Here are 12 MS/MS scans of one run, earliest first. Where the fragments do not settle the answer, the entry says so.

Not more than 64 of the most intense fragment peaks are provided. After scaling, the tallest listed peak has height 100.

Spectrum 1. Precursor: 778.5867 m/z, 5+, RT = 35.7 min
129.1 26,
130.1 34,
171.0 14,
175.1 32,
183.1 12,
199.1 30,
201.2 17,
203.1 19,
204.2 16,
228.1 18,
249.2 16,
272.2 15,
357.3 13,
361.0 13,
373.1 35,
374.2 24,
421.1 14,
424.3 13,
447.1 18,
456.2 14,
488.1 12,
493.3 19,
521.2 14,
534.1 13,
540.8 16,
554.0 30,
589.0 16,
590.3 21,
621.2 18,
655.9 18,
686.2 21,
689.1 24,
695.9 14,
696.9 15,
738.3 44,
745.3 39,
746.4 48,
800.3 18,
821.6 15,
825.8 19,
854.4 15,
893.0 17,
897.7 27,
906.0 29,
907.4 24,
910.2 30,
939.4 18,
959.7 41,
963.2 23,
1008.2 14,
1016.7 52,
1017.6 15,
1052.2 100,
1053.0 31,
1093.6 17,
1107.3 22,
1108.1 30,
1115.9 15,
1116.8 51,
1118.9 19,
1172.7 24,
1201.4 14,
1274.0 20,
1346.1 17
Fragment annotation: 129.1 [y1-H2O] | 175.1 [a2] | 203.1 [b2] | 272.2 [b3-H2O] | 373.1 [b4-H2O] | 488.1 [b5] | 521.2 [y5] | 686.2 [b7] | 897.7 [y26+++] | 959.7 [y18++] | 1016.7 [y19++] | 1052.2 [y20++] | 1115.9 [y21++] | 1172.7 [y11] | 1274.0 [y24++] | 1346.1 [y26++]
Candidate sequences:
* TTSTPTPPQSTVGSSEVQANGESVHHVTVVVRPDDGSK at M+1, 80%
* TTSTPTPPQSTVGSSEVQAN[+0.9840]GESVHHVTVVVRPDDGSK, 10%
Deamidation and a 13C precursor both add about 1 Da.
Precursor neutral mass: 3887.897 Da (M+1 peak)

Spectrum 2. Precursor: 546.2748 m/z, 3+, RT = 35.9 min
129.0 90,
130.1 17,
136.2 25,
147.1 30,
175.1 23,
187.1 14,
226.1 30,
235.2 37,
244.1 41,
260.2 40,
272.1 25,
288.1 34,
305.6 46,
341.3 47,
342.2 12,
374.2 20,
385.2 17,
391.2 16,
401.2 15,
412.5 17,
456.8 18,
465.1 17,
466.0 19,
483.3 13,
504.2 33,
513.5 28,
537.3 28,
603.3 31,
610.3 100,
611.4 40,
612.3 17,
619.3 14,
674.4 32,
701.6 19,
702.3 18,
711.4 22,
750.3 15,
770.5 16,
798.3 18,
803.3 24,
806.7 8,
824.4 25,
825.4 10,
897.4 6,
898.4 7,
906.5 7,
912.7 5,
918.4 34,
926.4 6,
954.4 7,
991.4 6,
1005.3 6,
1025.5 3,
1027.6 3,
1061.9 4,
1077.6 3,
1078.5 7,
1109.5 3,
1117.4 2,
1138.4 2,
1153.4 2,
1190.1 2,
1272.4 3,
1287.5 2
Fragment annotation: 175.1 [y1] | 235.2 [b2] | 272.1 [y2] | 305.6 [y5++] | 385.2 [y3] | 465.1 [b4] | 513.5 [y9++ or y4] | 610.3 [y5] | 611.4 [y5 isotope] | 674.4 [b12-H2O++] | 711.4 [y6] | 770.5 [y13++] | 798.3 [b7] | 926.4 [b8] | 954.4 [y8] | 1025.5 [y9] | 1027.6 [b9] | 1287.5 [y11]
Candidate sequences:
* PHDDFADKTPQLPR, 99%
Theoretical neutral mass: 1635.8005 Da
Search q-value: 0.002
Precursor neutral mass: 1635.803 Da
Cleavage: one end was not made by the enzyme
Residues the ladder does not order: P10-Q11

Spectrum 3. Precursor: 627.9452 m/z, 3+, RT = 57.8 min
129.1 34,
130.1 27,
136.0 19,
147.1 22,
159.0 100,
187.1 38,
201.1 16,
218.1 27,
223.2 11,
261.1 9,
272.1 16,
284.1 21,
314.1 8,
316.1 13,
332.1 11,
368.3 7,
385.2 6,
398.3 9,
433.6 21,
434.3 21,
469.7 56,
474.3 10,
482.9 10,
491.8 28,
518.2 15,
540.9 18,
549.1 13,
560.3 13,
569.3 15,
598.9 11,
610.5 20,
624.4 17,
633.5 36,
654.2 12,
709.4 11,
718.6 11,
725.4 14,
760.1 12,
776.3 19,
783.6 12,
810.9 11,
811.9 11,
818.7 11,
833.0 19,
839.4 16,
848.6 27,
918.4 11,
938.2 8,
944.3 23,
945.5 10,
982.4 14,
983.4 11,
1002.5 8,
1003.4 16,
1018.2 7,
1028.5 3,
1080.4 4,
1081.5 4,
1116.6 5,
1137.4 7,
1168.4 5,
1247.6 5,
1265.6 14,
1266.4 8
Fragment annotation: 129.1 [y1-H2O] | 147.1 [y1] | 159.0 [a2] | 187.1 [b2] | 201.1 [y2-NH3] | 218.1 [y2] | 316.1 [b3] | 434.3 [y4] | 469.7 [b9++] | 518.2 [b5] | 549.1 [y5 or y10++] | 624.4 [y12-H2O++] | 633.5 [y12++] | 709.4 [y14-H2O++] | 718.6 [y14++] | 776.3 [y7] | 833.0 [b16++] | 839.4 [y16-H2O++] | 848.6 [y16++] | 938.2 [b9] | 944.3 [y9] | 945.5 [y9 isotope] | 1080.4 [y10-NH3] | 1168.4 [y11] | 1247.6 [y12-H2O] | 1265.6 [y12] | 1266.4 [y12 isotope]
Candidate sequences:
* SVEMAVPADPANLDSEAK, carrying a calcium ion in place of two protons (+37.947 Da) at an undetermined site, 90%
Precursor neutral mass: 1880.814 Da

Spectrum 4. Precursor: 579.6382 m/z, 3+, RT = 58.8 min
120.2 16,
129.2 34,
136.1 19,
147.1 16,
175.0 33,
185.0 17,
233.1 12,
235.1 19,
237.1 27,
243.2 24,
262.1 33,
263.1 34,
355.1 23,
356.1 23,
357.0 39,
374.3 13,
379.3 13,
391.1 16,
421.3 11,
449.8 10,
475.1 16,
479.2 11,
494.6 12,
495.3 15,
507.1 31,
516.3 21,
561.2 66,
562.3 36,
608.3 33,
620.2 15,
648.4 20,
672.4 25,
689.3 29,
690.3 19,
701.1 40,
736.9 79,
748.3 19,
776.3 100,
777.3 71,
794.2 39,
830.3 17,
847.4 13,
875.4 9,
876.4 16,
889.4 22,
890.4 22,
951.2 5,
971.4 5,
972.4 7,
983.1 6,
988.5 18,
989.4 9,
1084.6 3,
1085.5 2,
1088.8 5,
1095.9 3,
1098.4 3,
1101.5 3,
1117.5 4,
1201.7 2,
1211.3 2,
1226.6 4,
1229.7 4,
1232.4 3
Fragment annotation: 136.1 [imm Y] | 175.0 [y1] | 237.1 [a2] | 262.1 [y2] | 391.1 [y3] | 479.2 [a4] | 494.6 [y9++] | 507.1 [b4] | 561.2 [y5] | 620.2 [b5] | 689.3 [y6] | 736.9 [y13++] | 748.3 [b6] | 776.3 [y7] | 847.4 [b7] | 889.4 [y8] | 971.4 [y9-NH3] | 988.5 [y9] | 989.4 [y9 isotope] | 1098.4 [y10-H2O] | 1229.7 [y11]
Candidate sequences:
* TYNQLQVISQGIESR at M+1, 99%
Theoretical neutral mass: 1734.8901 Da
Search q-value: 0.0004
Precursor neutral mass: 1735.893 Da (M+1 peak)
Residues the ladder does not order: T1-Y2, N3-Q4, G11-I12

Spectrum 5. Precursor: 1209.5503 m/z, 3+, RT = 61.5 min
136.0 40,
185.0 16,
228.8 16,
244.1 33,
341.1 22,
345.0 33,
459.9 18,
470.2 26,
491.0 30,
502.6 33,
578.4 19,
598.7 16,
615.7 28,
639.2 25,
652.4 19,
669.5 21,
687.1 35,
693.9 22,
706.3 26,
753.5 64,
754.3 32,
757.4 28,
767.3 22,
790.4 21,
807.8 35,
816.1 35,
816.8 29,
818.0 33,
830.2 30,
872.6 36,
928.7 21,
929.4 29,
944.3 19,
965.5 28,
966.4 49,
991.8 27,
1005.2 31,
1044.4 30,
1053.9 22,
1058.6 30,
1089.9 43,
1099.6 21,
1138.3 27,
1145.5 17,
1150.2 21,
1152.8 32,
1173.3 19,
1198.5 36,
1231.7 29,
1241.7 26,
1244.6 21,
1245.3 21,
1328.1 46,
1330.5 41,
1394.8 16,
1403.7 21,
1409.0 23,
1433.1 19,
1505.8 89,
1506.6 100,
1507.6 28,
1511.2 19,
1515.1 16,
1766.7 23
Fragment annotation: 136.0 [imm Y] | 244.1 [b2] | 345.0 [b3] | 459.9 [b4] | 491.0 [y4] | 687.1 [b6 or b12++] | 753.5 [y13++] | 767.3 [y6] | 816.1 [b14++] | 872.6 [b15++] | 929.4 [b8] | 965.5 [y8] | 1058.6 [b9] | 1505.8 [y13] | 1506.6 [y13 isotope]
Candidate sequences:
* NETDQVNKEANEEEIYTIPNEEAPTFENETK at M+1, 85%
Theoretical neutral mass: 3624.6227 Da
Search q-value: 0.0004
Precursor neutral mass: 3625.629 Da (M+1 peak)
Residues the ladder does not order: N1-E2, Q5-K8, A10-E14, Y16-I18, P19-A23, P24-T25, F26-E27, N28-K31

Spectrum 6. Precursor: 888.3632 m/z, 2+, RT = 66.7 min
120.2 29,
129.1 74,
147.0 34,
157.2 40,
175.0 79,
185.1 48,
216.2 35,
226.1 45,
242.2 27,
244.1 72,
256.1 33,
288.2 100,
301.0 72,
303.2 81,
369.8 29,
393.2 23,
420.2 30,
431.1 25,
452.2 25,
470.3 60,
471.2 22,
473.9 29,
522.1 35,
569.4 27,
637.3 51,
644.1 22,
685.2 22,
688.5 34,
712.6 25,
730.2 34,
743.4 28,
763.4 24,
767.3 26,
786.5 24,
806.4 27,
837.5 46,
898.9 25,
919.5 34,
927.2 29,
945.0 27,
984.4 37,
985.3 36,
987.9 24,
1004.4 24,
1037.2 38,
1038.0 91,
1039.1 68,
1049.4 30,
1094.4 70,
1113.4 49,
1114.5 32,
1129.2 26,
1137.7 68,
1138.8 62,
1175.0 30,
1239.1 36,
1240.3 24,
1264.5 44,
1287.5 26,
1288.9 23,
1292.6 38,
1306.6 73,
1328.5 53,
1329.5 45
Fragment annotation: 120.2 [imm F] | 157.2 [y1-H2O] | 175.0 [y1] | 216.2 [a2] | 226.1 [b2-H2O] | 244.1 [b2] | 301.0 [b3] | 393.2 [y2] | 420.2 [a4] | 431.1 [b4-NH3] | 522.1 [y3] | 637.3 [y4] | 837.5 [y6] | 984.4 [y7] | 1113.4 [y8] | 1114.5 [y8 isotope] | 1328.5 [y10] | 1329.5 [y10 isotope]
Candidate sequences:
* NEGFSQEM[+15.9949]SLDEW[+31.9898]R, 90%
Theoretical neutral mass: 1774.7104 Da
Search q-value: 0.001
Precursor neutral mass: 1774.712 Da
Residues the ladder does not order: N1-E2, S5-Q6, S9-L10

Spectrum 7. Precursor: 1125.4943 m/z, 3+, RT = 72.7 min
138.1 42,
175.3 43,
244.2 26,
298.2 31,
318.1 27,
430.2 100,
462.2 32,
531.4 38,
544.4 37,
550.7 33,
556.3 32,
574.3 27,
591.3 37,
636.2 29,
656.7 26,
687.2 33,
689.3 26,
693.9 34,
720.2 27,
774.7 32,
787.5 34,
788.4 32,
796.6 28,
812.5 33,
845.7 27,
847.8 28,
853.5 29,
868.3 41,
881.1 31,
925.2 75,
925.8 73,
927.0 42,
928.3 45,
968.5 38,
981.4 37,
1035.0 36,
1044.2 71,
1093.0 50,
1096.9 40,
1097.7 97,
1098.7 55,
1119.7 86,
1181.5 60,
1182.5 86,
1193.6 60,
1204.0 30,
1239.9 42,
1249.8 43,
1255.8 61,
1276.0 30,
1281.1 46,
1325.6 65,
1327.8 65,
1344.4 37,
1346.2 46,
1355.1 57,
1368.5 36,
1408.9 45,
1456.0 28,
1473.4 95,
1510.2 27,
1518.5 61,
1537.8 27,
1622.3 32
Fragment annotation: 175.3 [y1] | 430.2 [b4] | 462.2 [y3] | 550.7 [b9++] | 574.3 [y4-NH3] | 591.3 [y4] | 687.2 [b6] | 689.3 [b11++ or y12-H2O++] | 720.2 [y5] | 853.5 [y21+++] | 868.3 [b14++] | 925.8 [b15++] | 1096.9 [b18++] | 1181.5 [y10] | 1327.8 [b23++] | 1344.4 [y22++] | 1408.9 [y23++]
Candidate sequences:
* RTGDQEERQEFINMDEVDAAGFDEEWTR at M+1, 90%
Theoretical neutral mass: 3372.4589 Da
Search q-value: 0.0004
Precursor neutral mass: 3373.461 Da (M+1 peak)
Residues the ladder does not order: R1-D4, R8-Q9, E10-M14, E16-D18, A19-D23, W26-T27

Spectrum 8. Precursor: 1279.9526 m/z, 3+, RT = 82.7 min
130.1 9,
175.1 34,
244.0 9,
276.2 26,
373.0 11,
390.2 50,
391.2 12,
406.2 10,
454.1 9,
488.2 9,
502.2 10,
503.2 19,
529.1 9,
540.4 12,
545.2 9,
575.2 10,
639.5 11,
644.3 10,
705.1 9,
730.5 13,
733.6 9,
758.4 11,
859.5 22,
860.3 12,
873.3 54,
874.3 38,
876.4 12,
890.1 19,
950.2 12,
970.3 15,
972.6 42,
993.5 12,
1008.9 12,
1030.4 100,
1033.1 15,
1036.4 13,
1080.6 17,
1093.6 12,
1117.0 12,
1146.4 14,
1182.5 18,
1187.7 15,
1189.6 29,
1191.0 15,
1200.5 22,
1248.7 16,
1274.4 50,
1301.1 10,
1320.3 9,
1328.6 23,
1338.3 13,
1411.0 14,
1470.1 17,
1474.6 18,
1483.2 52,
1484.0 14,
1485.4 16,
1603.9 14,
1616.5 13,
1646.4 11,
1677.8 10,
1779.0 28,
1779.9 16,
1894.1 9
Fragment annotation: 175.1 [y1] | 545.2 [y4] | 758.4 [b6] | 859.5 [y8] | 873.3 [b7] | 874.3 [b7 isotope] | 890.1 [y17++] | 970.3 [b8] | 972.6 [y9] | 1030.4 [b17++] | 1080.6 [y20++] | 1182.5 [b10] | 1189.6 [y22++] | 1200.5 [b21++] | 1328.6 [y24++ or b11-NH3] | 1483.2 [y27++] | 1603.9 [b29++] | 1779.0 [y17] | 1779.9 [y17 isotope] | 1894.1 [y18]
Candidate sequences:
* YLPREVDPLVYN[+0.9840]MSHEDPGSVSYSEIGGLSEQIR, 55%
* YLPREVDPLVYNMSHEDPGSVSYSEIGGLSEQIR at M+1, 30%
Deamidation and a 13C precursor both add about 1 Da.
Precursor neutral mass: 3836.836 Da

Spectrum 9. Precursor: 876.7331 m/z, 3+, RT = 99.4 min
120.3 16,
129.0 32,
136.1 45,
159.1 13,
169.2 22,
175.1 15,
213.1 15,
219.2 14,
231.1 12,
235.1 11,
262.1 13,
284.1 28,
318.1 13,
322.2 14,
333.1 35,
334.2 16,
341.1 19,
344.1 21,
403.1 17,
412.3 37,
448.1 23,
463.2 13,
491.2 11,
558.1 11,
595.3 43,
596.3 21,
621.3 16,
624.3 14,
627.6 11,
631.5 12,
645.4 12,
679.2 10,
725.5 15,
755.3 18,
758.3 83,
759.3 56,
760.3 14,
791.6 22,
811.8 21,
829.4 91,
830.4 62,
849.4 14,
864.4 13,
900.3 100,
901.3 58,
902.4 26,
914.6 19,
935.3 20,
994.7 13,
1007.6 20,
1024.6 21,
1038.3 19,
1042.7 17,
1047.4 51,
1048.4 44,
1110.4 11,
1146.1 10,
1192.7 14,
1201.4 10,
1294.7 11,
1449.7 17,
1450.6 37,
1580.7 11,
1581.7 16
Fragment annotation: 136.1 [imm Y] | 175.1 [y1] | 333.1 [y3] | 341.1 [b3] | 412.3 [b4] | 448.1 [y4] | 491.2 [b5-H2O] | 595.3 [y5] | 596.3 [y5 isotope] | 624.3 [b6] | 725.5 [b13++] | 755.3 [b7] | 758.3 [y6] | 829.4 [y7] | 830.4 [y7 isotope] | 864.4 [b15++] | 900.3 [y8] | 901.3 [y8 isotope] | 935.3 [b17++] | 1047.4 [y9] | 1449.7 [b13] | 1580.7 [b14]
Candidate sequences:
* KVLAPDMFTESDDMFAAYFDSAR at M+1, 99%
Theoretical neutral mass: 2626.1720 Da
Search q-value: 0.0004
Precursor neutral mass: 2627.177 Da (M+1 peak)
Residues the ladder does not order: K1-L3, P5-D6, F8-D13, S21-A22

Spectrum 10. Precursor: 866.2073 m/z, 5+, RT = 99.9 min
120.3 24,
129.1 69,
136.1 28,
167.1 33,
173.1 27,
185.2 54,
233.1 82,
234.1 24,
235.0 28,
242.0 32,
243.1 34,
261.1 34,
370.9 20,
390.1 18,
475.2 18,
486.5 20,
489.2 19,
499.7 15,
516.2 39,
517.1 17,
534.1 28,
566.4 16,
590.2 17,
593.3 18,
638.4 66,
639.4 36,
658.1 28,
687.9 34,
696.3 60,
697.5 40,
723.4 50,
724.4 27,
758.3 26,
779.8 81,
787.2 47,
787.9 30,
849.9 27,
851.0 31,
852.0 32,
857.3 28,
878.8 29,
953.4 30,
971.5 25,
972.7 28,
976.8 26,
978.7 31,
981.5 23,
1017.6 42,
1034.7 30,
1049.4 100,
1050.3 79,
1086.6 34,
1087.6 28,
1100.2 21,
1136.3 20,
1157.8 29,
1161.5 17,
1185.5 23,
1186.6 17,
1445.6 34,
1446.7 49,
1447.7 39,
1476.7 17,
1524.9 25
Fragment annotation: 120.3 [imm F] | 129.1 [y1-H2O] | 136.1 [imm Y] | 233.1 [a2] | 243.1 [b2-H2O] | 261.1 [b2] | 390.1 [b3-H2O] | 486.5 [y8++] | 534.1 [b5-H2O] | 593.3 [y10++] | 696.3 [y6] | 723.4 [y12++] | 953.4 [y8-H2O] | 971.5 [y8] | 976.8 [y16++] | 1049.4 [y26+++] | 1086.6 [y9] | 1087.6 [y9 isotope] | 1185.5 [y10] | 1186.6 [y10 isotope] | 1445.6 [y12] | 1476.7 [y24++] | 1524.9 [y25++]
Candidate sequences:
* EMFSGMLQSVAPPHEEFTDIKEVYDPYVDFKPFMSSK at M+1, 80%
* EMFSGMLQ[+0.9840]SVAPPHEEFTDIKEVYDPYVDFKPFMSSK, 5%
Deamidation and a 13C precursor both add about 1 Da.
Precursor neutral mass: 4326.000 Da (M+1 peak)

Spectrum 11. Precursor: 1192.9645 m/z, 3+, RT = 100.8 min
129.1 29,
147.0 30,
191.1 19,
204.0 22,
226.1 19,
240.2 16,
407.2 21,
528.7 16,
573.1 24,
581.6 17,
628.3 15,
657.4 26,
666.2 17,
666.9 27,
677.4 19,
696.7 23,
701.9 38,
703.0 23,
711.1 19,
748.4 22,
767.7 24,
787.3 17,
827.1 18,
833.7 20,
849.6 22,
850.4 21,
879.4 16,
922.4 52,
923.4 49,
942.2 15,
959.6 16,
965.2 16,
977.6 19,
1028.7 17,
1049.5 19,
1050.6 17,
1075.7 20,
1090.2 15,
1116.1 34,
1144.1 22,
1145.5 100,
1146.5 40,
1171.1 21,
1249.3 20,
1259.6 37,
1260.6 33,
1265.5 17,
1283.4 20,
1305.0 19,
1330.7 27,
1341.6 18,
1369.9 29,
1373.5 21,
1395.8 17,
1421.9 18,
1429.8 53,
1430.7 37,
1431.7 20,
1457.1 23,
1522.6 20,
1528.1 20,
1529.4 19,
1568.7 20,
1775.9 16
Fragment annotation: 129.1 [y1-H2O] | 147.0 [y1] | 191.1 [a2] | 204.0 [y3++] | 407.2 [y3] | 581.6 [b11++] | 677.4 [y6] | 711.1 [b14++] | 748.4 [y7] | 849.6 [y8 or y17-NH3++] | 922.4 [b8] | 959.6 [y9-H2O] | 977.6 [y9] | 1145.5 [y11] | 1146.5 [y11 isotope] | 1259.6 [y12] | 1260.6 [y12 isotope] | 1429.8 [y14] | 1430.7 [y14 isotope]
Candidate sequences:
* FAAEEFKVPAATSAIITNDGIGLNPAQTAGNVFLK at M+1, 90%
Theoretical neutral mass: 3574.8671 Da
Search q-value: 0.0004
Precursor neutral mass: 3575.872 Da (M+1 peak)
Residues the ladder does not order: F1-V8, P9-A11, T12-A14, I15-I21, G22-L23, P25-A26, Q27-T28, G30-V32, F33-L34

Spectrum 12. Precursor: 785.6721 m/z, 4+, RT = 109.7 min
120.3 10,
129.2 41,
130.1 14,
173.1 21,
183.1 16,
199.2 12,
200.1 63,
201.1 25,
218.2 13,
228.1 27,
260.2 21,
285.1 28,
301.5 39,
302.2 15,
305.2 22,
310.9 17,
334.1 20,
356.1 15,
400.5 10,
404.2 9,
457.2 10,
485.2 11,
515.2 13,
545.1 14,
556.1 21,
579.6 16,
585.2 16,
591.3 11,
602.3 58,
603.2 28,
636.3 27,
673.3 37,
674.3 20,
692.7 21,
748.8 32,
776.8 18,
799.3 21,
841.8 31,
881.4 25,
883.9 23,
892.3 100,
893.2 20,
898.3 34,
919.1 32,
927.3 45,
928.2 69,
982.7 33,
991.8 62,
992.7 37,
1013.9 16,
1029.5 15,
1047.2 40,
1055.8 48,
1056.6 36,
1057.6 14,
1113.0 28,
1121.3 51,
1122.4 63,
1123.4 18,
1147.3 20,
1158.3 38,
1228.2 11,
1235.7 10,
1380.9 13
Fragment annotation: 200.1 [a2 or y2-H2O] | 218.2 [y2] | 228.1 [b2] | 285.1 [b3] | 305.2 [y3] | 356.1 [b4] | 404.2 [y4] | 485.2 [b5] | 515.2 [b10++] | 556.1 [b6] | 585.2 [y6-NH3] | 602.3 [y6] | 603.2 [y6 isotope] | 673.3 [y7] | 674.3 [y7 isotope] | 748.8 [y15++] | 799.3 [b8] | 841.8 [y17++] | 881.4 [b9-NH3 or y9-H2O] | 892.3 [y18++] | 898.3 [b9] | 927.3 [y19++] | 991.8 [y20++] | 1029.5 [b10] | 1055.8 [y21++] | 1057.6 [y11] | 1121.3 [y22++] | 1228.2 [y24++]
Candidate sequences:
* NLGAEAQDVMQQATNAILRGGTILAPTVSAK at M+1, 99%
Theoretical neutral mass: 3137.6503 Da
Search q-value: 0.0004
Precursor neutral mass: 3138.659 Da (M+1 peak)
Residues the ladder does not order: N1-L2, N15-A16, I17-G20, G21-L24, P26-T27, A30-K31

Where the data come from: The specimen is from Xenopus laevis. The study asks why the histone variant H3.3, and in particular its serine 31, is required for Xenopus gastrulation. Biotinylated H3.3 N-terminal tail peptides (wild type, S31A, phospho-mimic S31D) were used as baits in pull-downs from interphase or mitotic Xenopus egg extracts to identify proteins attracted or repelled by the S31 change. Sample conditions: material: egg extract; extract: biotinylated H3.3 N-terminal tail peptide pull-down, streptavidin beads. Digestion was done with trypsin. Instrument: Orbitrap Fusion (fragmentation by HCD). Expect fragment mass errors of up to 0.5 m/z.